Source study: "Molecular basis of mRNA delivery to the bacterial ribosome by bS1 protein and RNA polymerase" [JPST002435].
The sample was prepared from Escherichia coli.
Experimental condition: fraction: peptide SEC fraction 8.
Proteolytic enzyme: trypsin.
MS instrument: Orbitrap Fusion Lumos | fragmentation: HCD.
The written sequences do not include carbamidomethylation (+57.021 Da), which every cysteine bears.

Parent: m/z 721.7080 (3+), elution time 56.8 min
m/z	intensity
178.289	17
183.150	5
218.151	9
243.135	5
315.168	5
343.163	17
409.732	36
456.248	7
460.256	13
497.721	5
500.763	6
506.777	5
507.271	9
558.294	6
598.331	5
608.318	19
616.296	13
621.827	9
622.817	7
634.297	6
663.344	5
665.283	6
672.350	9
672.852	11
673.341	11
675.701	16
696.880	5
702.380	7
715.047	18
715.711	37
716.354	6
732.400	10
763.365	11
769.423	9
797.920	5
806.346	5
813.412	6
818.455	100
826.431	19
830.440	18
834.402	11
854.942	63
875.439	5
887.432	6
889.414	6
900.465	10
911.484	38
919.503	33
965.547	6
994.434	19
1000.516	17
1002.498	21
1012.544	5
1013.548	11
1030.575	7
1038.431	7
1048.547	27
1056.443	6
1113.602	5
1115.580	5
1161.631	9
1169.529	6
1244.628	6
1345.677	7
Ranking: {"GLM(ox)AKP(ox)DGSIIETPITANFR": "outside chance, 35%"}
Fragment matches: 507.271 = y4, 608.318 = y5, 818.455 = y7, 409.732 = y7²⁺, 919.503 = y8, 460.256 = y8²⁺, 1048.547 = y9, 1161.631 = y10, 889.414 = b9, 1002.498 = b10, 1115.580 = b11, 558.294 = b11²⁺, 1244.628 = b12, 622.817 = b12²⁺, 1345.677 = b13, 673.341 = b13²⁺, 715.711 = parent-H2O³⁺, 243.135 = internal IE